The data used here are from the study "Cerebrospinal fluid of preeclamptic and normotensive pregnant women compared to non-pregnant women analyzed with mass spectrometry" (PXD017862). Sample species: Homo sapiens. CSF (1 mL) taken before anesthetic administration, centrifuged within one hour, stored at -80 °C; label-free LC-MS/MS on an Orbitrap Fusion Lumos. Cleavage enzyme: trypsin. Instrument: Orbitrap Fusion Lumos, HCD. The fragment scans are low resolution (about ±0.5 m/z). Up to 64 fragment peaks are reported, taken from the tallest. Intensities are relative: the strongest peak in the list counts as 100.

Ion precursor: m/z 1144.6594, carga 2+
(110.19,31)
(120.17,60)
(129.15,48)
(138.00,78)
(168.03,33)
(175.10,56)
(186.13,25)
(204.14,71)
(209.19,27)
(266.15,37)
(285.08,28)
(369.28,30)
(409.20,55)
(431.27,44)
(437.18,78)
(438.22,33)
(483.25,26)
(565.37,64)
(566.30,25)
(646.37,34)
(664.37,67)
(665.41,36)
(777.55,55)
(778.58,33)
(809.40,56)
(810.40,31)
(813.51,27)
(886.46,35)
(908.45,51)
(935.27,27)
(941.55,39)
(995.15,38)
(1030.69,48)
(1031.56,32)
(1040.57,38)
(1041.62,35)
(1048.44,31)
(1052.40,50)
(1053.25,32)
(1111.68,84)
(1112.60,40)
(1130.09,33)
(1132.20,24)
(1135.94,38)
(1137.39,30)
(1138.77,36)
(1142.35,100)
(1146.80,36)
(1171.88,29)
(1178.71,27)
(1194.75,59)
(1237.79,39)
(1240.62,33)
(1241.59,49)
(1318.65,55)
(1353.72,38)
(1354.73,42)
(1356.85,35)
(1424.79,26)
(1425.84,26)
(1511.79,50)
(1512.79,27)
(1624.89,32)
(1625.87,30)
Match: LDAHKVLSALQ[+0.9840]AVQGLLVAQGR
Est. probability: 85%
Could also be: LDAHKVLSALQAVQ[+0.9840]GLLVAQGR (10%)
Modified residues: deamidation on Q11
Matched intensity: 45%
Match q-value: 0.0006
Matched peaks, assuming the first:
(110.19,31) (imm H)
(120.17,60) (?)
(129.15,48) (?)
(138.00,78) (?)
(168.03,33) (?)
(175.10,56) (y1+)
(186.13,25) (?)
(204.14,71) (?)
(209.19,27) (?)
(266.15,37) (?)
(285.08,28) (?)
(369.28,30) (?)
(409.20,55) (a4+)
(431.27,44) (y4+)
(437.18,78) (b4+)
(438.22,33) (?)
(483.25,26) (?)
(565.37,64) (b5+)
(566.30,25) (b5+ isotope)
(646.37,34) (b6-H2O+)
(664.37,67) (b6+)
(665.41,36) (b6+ isotope)
(777.55,55) (b7+)
(778.58,33) (b7+ isotope)
(809.40,56) (?)
(810.40,31) (?)
(813.51,27) (y8+)
(886.46,35) (?)
(908.45,51) (?)
(935.27,27) (?)
(941.55,39) (y9+)
(995.15,38) (y19++)
(1030.69,48) (y20++ or b10-H2O+)
(1031.56,32) (?)
(1040.57,38) (y10+)
(1041.62,35) (?)
(1048.44,31) (?)
(1052.40,50) (?)
(1053.25,32) (?)
(1111.68,84) (y11+)
(1112.60,40) (y11+ isotope)
(1130.09,33) (?)
(1132.20,24) (?)
(1135.94,38) (p-H2O++)
(1137.39,30) (?)
(1138.77,36) (?)
(1142.35,100) (?)
(1146.80,36) (?)
(1171.88,29) (?)
(1178.71,27) (?)
(1194.75,59) (?)
(1237.79,39) (?)
(1240.62,33) (y12+)
(1241.59,49) (?)
(1318.65,55) (?)
(1353.72,38) (y13+)
(1354.73,42) (?)
(1356.85,35) (?)
(1424.79,26) (y14+)
(1425.84,26) (y14+ isotope)
(1511.79,50) (y15+)
(1512.79,27) (y15+ isotope)
(1624.89,32) (y16+)
(1625.87,30) (y16+ isotope)